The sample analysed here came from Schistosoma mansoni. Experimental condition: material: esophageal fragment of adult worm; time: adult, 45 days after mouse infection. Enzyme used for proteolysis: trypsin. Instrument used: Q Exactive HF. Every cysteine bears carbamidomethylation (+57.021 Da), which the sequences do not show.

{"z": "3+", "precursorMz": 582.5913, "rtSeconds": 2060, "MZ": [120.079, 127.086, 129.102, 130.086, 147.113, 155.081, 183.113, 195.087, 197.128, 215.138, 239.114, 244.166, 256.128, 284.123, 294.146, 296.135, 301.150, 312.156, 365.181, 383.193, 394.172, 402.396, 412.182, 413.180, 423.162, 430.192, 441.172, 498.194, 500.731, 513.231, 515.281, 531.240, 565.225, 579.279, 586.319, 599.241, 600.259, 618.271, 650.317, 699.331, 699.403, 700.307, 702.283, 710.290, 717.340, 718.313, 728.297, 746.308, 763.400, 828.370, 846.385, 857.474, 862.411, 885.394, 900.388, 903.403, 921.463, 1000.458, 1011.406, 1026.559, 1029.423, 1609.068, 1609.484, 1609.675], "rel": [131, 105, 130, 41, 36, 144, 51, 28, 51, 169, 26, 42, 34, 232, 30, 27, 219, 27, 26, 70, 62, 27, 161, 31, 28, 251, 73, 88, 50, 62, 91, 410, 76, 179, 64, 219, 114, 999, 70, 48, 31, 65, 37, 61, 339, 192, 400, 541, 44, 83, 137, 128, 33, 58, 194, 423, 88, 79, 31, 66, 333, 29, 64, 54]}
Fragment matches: 618.271 -> y6; 746.308 -> b7; 903.403 -> y9; 531.240 -> y5; 728.297 -> b7-H2O; 717.340 -> y7; 1029.423 -> b10; 430.192 -> y4; 284.123 -> y3-NH3; 599.241 -> b6; 301.150 -> y3; 900.388 -> b9; 718.313 -> a7; 412.182 -> y4-H2O; 155.081 -> int. PG; 846.385 -> y8; 120.079 -> Imm-F; 129.102 -> y1-H2O; 600.259 -> y6-H2O; 127.086 -> int. PG-CO; 498.194 -> b5; 828.370 -> y8-H2O; 1000.458 -> y10; 441.172 -> b4; 383.193 -> int. PGEV; 700.307 -> y7-NH3; 513.231 -> y5-H2O; 885.394 -> y9-H2O; 500.731 -> y10++; 699.331 -> y7-H2O; 130.086 -> y1-NH3; 147.113 -> y1; 413.180 -> b8-H2O++; 1011.406 -> b10-H2O; 423.162 -> b4-H2O; 195.087 -> int. HG; 296.135 -> int. THG; 239.114 -> int. TH
ID: DSTHGTFPGEVSTEN[-17.0265]GK [likely, 75%]; alternatively another sequence or form [unlikely, 25%]
Neutral mass: 1744.752 Da